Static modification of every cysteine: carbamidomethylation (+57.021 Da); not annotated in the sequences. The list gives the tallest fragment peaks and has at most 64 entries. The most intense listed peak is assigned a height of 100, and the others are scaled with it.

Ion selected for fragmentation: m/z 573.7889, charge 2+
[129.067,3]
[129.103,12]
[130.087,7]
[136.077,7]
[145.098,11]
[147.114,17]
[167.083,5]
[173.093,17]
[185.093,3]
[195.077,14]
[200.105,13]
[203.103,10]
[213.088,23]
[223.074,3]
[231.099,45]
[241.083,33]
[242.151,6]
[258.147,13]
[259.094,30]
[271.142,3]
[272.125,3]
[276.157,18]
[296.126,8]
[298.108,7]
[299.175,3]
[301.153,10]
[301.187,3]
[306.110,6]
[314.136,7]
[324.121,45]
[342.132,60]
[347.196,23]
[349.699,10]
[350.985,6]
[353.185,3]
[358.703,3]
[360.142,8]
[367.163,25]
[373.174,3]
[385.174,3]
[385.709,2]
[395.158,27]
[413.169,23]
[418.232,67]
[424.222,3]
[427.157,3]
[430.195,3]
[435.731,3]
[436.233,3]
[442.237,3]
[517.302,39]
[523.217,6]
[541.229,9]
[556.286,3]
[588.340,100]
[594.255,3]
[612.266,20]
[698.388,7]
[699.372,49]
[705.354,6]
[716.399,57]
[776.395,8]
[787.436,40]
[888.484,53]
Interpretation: EETAQAVAAEK, almost certain
Theoretical neutral mass: 1145.5564 Da | Intensity explained: 77% | Backbone bonds with an ion: 9 of 10 | Taxon: Homo sapiens | Residues whose order the peaks leave open: none
Assigned peaks:
[129.067,3] <?>
[129.103,12] <y1-18>
[130.087,7] <y1-17>
[136.077,7] <?>
[145.098,11] <TA-28 internal>
[147.114,17] <y1>
[167.083,5] <?>
[173.093,17] <TA internal>
[185.093,3] <?>
[195.077,14] <?>
[200.105,13] <AQ internal>
[203.103,10] <?>
[213.088,23] <?>
[223.074,3] <?>
[231.099,45] <a2>
[241.083,33] <b2-18>
[242.151,6] <AVA internal>
[258.147,13] <y2-18>
[259.094,30] <b2>
[271.142,3] <AQA internal>
[272.125,3] <AAE internal>
[276.157,18] <y2>
[296.126,8] <?>
[298.108,7] <?>
[299.175,3] <QAV internal>
[301.153,10] <TAQ internal>
[301.187,3] <?>
[306.110,6] <?>
[314.136,7] <?>
[324.121,45] <?>
[342.132,60] <b3-18>
[347.196,23] <y3>
[349.699,10] <y7-18^2+>
[350.985,6] <?>
[353.185,3] <?>
[358.703,3] <y7^2+>
[360.142,8] <b3>
[367.163,25] <?>
[373.174,3] <?>
[385.174,3] <?>
[385.709,2] <y8-17^2+>
[395.158,27] <?>
[413.169,23] <b4-18>
[418.232,67] <y4>
[424.222,3] <?>
[427.157,3] <?>
[430.195,3] <ETAQ internal>
[435.731,3] <?>
[436.233,3] <y9-17^2+>
[442.237,3] <?>
[517.302,39] <y5>
[523.217,6] <?>
[541.229,9] <b5-18>
[556.286,3] <?>
[588.340,100] <y6>
[594.255,3] <?>
[612.266,20] <b6-18>
[698.388,7] <y7-18>
[699.372,49] <y7-17>
[705.354,6] <?>
[716.399,57] <y7>
[776.395,8] <?>
[787.436,40] <y8>
[888.484,53] <y9>

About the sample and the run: The sample analysed here came from Homo sapiens. How were the ions fragmented? By HCD.